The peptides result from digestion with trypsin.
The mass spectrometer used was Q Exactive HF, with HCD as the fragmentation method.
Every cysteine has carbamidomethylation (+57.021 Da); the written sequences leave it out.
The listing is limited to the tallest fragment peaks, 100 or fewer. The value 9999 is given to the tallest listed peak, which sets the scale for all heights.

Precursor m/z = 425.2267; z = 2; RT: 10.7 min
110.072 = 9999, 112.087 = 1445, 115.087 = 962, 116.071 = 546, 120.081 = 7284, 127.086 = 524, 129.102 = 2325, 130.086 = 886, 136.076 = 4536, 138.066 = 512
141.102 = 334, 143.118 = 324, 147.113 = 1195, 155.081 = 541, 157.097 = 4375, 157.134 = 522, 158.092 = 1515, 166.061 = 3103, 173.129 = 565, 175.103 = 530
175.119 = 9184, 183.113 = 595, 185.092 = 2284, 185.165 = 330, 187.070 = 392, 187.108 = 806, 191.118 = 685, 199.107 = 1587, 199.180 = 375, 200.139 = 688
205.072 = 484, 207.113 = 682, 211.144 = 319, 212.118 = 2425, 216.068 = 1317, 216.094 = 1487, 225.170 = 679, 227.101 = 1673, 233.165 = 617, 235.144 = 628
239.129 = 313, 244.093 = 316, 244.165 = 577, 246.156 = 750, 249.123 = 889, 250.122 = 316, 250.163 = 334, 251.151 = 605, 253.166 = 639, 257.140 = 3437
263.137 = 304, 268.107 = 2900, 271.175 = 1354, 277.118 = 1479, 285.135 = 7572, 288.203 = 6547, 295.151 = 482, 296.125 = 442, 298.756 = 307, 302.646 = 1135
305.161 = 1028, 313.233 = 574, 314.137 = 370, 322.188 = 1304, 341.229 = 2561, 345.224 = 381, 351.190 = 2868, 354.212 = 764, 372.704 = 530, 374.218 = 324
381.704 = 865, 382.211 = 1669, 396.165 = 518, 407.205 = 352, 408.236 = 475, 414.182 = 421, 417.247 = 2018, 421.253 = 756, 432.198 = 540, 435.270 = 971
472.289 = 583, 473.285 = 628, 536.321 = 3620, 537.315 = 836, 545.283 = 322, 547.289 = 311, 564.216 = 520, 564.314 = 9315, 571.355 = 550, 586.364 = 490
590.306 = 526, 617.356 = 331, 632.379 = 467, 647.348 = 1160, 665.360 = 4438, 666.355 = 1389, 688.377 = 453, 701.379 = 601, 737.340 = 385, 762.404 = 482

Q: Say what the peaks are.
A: 175.12 y1 | 322.19 y2 | 435.27 y3 | 536.32 y4 | 665.36 y5 | 762.40 y6 | 381.70 y6^2 | 185.09 b2 | 314.14 b3 | 158.09 y1-NH3 | 305.16 y2-NH3 | 647.35 y5-H2O | 372.70 y6-H2O^2 | 296.13 b3-H2O | 157.10 a2 | 112.09 immonium R-NH3 | 120.08 immonium F

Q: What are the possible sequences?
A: SPETLFR
Assignment confidence: almost certain
Alternatives: none in contention

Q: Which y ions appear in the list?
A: y1, y2, y3, y4, y5 and y6.

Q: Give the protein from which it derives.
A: CRAL-TRIO domain-containing protein (LOC100838457, I1HTV9), residues 446 to 452.